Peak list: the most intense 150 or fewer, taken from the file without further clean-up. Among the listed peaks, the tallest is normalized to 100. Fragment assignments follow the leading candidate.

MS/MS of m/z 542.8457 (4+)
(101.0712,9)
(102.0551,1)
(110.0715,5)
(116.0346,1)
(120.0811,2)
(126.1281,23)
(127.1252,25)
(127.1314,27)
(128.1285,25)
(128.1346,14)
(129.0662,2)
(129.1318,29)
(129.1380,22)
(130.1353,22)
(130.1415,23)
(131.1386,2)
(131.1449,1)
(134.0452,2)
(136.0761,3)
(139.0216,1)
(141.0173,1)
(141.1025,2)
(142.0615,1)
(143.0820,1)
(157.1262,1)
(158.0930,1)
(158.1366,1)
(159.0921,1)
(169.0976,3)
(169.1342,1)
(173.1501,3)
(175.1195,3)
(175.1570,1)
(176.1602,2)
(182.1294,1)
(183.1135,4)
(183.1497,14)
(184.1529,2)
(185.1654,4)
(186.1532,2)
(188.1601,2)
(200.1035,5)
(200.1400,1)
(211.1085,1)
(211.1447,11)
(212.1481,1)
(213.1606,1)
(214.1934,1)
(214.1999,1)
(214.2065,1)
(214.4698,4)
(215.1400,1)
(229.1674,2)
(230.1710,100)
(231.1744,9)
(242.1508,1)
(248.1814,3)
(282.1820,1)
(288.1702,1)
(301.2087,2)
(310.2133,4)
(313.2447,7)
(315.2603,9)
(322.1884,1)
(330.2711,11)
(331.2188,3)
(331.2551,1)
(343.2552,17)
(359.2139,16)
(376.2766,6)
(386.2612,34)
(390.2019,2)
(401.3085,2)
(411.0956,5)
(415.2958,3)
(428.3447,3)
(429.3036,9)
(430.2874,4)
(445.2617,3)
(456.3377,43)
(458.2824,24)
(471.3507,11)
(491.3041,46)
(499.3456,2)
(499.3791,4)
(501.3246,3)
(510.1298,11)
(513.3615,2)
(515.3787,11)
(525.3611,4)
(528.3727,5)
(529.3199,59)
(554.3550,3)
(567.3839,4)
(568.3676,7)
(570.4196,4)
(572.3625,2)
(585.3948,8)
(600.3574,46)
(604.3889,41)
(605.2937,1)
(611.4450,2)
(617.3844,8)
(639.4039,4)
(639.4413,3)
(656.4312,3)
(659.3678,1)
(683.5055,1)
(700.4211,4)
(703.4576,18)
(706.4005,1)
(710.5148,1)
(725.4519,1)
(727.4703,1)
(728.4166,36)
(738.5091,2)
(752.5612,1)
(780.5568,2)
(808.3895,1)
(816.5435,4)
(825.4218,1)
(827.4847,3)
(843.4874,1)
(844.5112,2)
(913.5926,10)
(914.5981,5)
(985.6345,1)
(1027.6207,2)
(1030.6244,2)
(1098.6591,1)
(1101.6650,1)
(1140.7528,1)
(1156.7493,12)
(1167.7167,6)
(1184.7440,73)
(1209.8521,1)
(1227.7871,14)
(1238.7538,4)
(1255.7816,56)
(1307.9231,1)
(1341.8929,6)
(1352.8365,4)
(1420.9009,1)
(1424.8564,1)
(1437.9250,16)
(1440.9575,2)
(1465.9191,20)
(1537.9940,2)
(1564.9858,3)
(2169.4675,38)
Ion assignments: tag ion at 230.1710, b7 at 1184.7440, b3 at 529.3199, b8 at 1255.7816, b4 at 600.3574, y2 at 491.3041, y3 at 604.3889, b5 at 728.4166, reporter at 129.1318, reporter at 127.1314, reporter at 127.1252, reporter at 128.1285, b2 at 458.2824, reporter at 130.1415, reporter at 126.1281, reporter at 129.1380, reporter at 130.1353, b10 at 1465.9191, y4 at 703.4576, b1 at 359.2139, a10 at 1437.9250, reporter at 128.1346, a8 at 1227.7871, internal-PL-CO at 183.1497, a7 at 1156.7493, internal-PL at 211.1447, internal-LK[TMT6plex] at 471.3507, y6 at 913.5926, tag ion iso1 at 231.1744, immonium Q at 101.0712, internal-K[TMT6plex]A at 429.3036, internal-QVK[TMT6plex] at 585.3948, b7-NH3 at 1167.7167, y8 at 1341.8929, internal-VK[TMT6plex]A at 528.3727, internal-AQ at 200.1035, y6 iso1 at 914.5981, b9 at 1352.8365, internal-VLK[TMT6plex] at 570.4196, a5 at 700.4211, y5 at 816.5435, a2 at 430.2874, internal-PLV at 310.2133, b8-NH3 at 1238.7538, internal-LV-CO at 185.1654, internal-AQVK[TMT6plex] at 656.4312, a1 at 331.2188, internal-AP at 169.0976, b6 at 827.4847, a3 at 501.3246, internal-K[TMT6plex]APL at 639.4413, b11 at 1564.9858, a4 at 572.3625, internal-PLVLK[TMT6plex] at 780.5568, internal-K[TMT6plex]A-CO at 401.3085, y1 at 134.0452, internal-PL-CO iso1 at 184.1529, y9 at 1440.9575, reporter at 131.1386, internal-AP-CO at 141.1025, internal-PL iso1 at 212.1481, immonium E at 102.0551, internal-APL at 282.1820, internal-VAA at 242.1508, internal-LVLK[TMT6plex] at 683.5055, reporter at 131.1449, internal-LV at 213.1606, internal-AA at 143.0820, y1-H2O at 116.0346
Proposed sequence: [TMT6plex]-EVAAQVK[TMT6plex]APLVLK[TMT6plex]D, 0.99
Modifications: a TMT 6/10/11-plex tag on the N-terminus, a TMT 6/10/11-plex tag on K7 and a TMT 6/10/11-plex tag on K13 | Elemental formula: C91[13C]12H177N20[15N]3O26 | Calculated mass: 2167.3549 Da | Bond coverage: 13 of 13 | Measured neutral mass: 2167.354 Da

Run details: Sample species: Homo sapiens. The sample: strain: iPSC line with NKX2-1 GFP and SFTPC tdTomato reporters; material: iPSC-derived alveolar epithelial type 2 cells; genotype: doxycycline-inducible KRAS G12D in AAVS1; extract: whole proteome; tmt mix: doxycycline vs vehicle. Peptides were produced with trypsin as the protease. Which instrument? Q Exactive HF-X. Note that fragments of known charge are reported as if singly charged.